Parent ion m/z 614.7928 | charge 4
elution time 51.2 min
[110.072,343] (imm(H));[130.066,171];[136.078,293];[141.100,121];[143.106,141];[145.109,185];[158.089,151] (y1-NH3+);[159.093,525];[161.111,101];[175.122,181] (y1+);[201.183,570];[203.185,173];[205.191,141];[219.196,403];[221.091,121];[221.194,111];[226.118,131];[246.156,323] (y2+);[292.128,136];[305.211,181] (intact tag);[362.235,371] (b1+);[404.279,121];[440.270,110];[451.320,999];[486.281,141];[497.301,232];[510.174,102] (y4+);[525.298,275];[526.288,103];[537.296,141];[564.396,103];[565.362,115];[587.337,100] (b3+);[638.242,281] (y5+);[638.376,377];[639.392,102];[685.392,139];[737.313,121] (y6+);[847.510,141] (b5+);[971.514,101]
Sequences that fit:
1. [iTRAQ8plex]-GPQLFHMDPSGTFVQC[Methylthio]DAR (prob. 0.90)
Chemical formula: C99[13C]7H162N29[15N]O31S3
Theoretical neutral mass: 2455.1390 Da
Error: +1.3 ppm
Bond coverage: 8 of 18
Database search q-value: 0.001
Protein: Proteasome subunit alpha type-5 (PSMA5, P28066)
Position in protein: 150-168
Species: Homo sapiens
Neutral mass: 2455.142 Da

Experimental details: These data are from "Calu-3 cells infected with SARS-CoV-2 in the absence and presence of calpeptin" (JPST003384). The sample material stems from Homo sapiens. The proteins underwent trypsin digestion. The data come from TripleTOF 5600.